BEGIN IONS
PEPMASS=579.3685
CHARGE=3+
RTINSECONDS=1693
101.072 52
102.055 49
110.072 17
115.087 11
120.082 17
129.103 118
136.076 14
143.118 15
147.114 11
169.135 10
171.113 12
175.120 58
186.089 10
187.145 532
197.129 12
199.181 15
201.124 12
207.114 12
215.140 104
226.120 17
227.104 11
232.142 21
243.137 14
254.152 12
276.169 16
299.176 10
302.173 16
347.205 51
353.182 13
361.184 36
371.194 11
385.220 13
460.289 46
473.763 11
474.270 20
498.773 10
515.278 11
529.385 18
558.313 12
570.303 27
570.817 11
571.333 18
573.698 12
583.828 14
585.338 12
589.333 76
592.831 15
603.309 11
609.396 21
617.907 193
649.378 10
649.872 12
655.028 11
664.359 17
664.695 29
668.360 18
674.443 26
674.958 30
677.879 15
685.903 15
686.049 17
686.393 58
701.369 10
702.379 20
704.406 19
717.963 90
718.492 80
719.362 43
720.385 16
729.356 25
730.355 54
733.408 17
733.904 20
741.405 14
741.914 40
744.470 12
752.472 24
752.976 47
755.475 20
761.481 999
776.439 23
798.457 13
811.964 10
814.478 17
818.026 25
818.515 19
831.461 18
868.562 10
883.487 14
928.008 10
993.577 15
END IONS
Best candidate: TISSLPLRLPEKILR (0.99)
Calculated monoisotopic mass: 1735.0720 Da
Precursor mass error: +6.7 ppm
Bonds covered: 9 of 14
Protein: DNA ligase (ligA, A0A8S0XZ62)
Protein positions: 185-199
Taxon: Acididesulfobacillus acetoxydans
Neutral mass: 1735.084 Da
Order taken from the database: P6-R8, P10-E11, K12-L14
Explained peaks:
102.055  imm(E)
175.120  y1+
187.145  a2+
197.129  b2-H2O+
201.124  internal IS
215.140  b2+
227.104  internal PE
302.173  b3+
371.194  b4-H2O+
529.385  y4+
573.698  precursor-NH3+++
609.396  y10-NH3++
617.907  y10++
674.443  y11++
717.963  y12++
752.472  y13-H2O++
752.976  y13-NH3++
755.475  y6+
761.481  y13++
818.026  y14++
868.562  y7+
Probably mixed in: RLDSLTKPQGSLGQLEEIATR, 4+, precursor 578.82. Ions: y2+ 276.169, y3+ 347.205, b3+ 385.220, y4+ 460.289, b5+ 585.338, y5+ 589.333, b7+ 814.478, y7+ 831.461

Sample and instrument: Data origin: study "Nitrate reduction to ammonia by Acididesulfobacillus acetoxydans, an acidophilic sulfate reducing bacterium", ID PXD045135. Organism(s): Acididesulfobacillus acetoxydans. Experimental condition: strain: DSM 29876; material: cells; medium: anoxic basal medium with glycerol and yeast extract; time: mid-exponential phase; treatment: sulfate as electron acceptor (20 mM sulfate). Protease: trypsin. Fragmentation: HCD; instrument: Orbitrap Exploris 480.